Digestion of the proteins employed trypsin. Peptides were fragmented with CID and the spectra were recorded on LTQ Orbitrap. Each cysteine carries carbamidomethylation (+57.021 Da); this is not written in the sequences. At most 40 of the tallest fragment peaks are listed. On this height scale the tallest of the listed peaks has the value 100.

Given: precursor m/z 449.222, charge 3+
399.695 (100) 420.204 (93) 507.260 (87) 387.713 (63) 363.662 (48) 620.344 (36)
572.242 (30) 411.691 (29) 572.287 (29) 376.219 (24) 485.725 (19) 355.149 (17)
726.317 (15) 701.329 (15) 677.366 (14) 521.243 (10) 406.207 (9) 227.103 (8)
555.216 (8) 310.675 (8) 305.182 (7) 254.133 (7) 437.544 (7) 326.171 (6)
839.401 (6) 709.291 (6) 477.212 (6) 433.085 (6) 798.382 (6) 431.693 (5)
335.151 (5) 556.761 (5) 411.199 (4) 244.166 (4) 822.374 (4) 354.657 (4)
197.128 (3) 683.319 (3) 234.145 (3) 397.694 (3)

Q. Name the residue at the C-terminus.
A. Lysine (K)

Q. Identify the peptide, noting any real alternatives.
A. {"GREDNPGIMAASK": "99%"}

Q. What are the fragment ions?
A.
234.145,y2
305.182,y3
376.219,y4
507.260,y5
254.133,y5++
620.344,y6
310.675,y6++
677.366,y7
387.713,y8++
572.242,b5
335.151,b6++
726.317,b7
363.662,b7++
839.401,b8
420.204,b8++
485.725,b9++
521.243,b10++
556.761,b11++
555.216,b5-NH3
709.291,b7-NH3
354.657,b7-H2O++
355.149,b7-NH3++
822.374,b8-NH3
411.199,b8-H2O++
411.691,b8-NH3++
477.212,b9-NH3++

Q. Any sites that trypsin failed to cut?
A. Missed cleavage count: 1; located after R2.

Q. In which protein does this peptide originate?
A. Probable malate:quinone oxidoreductase 2 (mqo2, P65424), residues 163 to 175.